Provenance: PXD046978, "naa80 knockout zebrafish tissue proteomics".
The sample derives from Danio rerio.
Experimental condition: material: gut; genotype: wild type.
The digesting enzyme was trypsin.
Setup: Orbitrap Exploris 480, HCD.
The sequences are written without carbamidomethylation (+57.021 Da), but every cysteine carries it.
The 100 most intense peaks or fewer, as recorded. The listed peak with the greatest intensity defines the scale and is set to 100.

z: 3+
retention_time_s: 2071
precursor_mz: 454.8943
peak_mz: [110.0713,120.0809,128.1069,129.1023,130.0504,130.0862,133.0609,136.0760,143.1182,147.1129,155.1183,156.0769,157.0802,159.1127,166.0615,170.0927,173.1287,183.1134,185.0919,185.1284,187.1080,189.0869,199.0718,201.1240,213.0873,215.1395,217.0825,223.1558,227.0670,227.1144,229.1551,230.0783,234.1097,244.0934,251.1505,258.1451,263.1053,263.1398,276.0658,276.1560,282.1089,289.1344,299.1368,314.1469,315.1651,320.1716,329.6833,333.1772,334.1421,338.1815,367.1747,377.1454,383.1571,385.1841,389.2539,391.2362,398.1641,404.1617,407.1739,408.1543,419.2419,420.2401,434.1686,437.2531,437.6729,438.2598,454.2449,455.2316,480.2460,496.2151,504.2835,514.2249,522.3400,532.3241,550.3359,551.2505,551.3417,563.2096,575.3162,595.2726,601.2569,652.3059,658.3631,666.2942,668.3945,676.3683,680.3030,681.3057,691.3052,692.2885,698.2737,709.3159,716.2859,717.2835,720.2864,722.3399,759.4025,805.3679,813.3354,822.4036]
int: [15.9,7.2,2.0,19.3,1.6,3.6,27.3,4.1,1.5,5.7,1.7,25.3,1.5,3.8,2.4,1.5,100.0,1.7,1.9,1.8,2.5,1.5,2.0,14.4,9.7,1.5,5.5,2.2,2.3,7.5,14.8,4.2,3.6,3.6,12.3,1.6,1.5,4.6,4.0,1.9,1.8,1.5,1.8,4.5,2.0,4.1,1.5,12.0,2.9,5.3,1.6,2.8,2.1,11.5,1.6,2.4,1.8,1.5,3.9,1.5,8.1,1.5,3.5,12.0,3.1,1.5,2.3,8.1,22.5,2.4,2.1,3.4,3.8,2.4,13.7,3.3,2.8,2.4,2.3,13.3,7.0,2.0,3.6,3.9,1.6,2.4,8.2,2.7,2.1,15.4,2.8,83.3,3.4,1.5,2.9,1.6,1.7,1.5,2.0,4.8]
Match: IHSVLPDSEASAH
Confidence: near certain
Chemical formula: C58H91N17O21; Calculated monoisotopic mass: 1361.6575 Da; Mass error: +2.6 ppm; Matched intensity: 25%; Backbone bonds with an ion: 11 of 12; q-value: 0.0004; Species: Danio rerio; Observed mass: 1361.661 Da
Peaks accounted for: 110.0713: H immonium, 156.0769: y1, 157.0802: y1+i, 223.1558: a2, 227.1144: y2, 251.1505: b2, 314.1469: y3, 320.1716: b3-H2O, 338.1815: b3, 367.1747: y4-H2O, 385.1841: y4, 398.1641: y8-H2O^2, 407.1739: y8^2, 419.2419: b4-H2O, 437.2531: b4, 438.2598: b4+i, 496.2151: y5-H2O, 514.2249: y5, 522.3400: a5, 532.3241: b5-H2O, 550.3359: b5, 551.3417: b5+i, 601.2569: y6, 698.2737: y7-H2O, 716.2859: y7, 717.2835: y7+i, 813.3354: y8